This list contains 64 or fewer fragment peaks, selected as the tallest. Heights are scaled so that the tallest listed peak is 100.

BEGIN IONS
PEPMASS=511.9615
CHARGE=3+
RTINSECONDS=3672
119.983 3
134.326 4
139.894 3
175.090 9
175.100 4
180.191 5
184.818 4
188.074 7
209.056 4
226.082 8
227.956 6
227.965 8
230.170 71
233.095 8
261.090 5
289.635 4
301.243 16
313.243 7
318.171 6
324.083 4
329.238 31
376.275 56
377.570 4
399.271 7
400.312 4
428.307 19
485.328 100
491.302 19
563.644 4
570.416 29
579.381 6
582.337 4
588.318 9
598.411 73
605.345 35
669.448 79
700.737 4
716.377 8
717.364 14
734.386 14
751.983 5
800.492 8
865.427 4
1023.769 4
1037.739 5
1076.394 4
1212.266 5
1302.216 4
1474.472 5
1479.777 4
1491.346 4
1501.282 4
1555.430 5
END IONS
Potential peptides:
1) [+229.1629]-VVGIAMENDK[+229.1629] [0.99]
Error: -0.7 ppm
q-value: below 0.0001
From protein: Spectrin beta chain (beta-Spec, Q00963)
Residues: 289-298
Order taken from the database: none
Fragment annotation: y1 = 376.275, y2 = 491.302, y3 = 605.345, y4 = 734.386, y5 = 865.427, b1 = 329.238, b2 = 428.307, b3 = 485.328, b4 = 598.411, b5 = 669.448, b6 = 800.492, y3-NH3 = 588.318, y4-H2O = 716.377, y4-NH3 = 717.364, a1 = 301.243, a2 = 400.312, a4 = 570.416, internal ME-CO = 233.095, internal ME = 261.090, whole tag = 230.170

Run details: Sample species: Drosophila melanogaster. Sample details: material: embryos; time: 18-24 h after egg laying; extract: anti-HA immunoprecipitation; mixed conditions: BRWD3-HA IP and Oregon-R control IP, 3 replicates each. Proteolysis was carried out with trypsin. The measurements used Orbitrap Fusion as the mass spectrometer and HCD for fragmentation.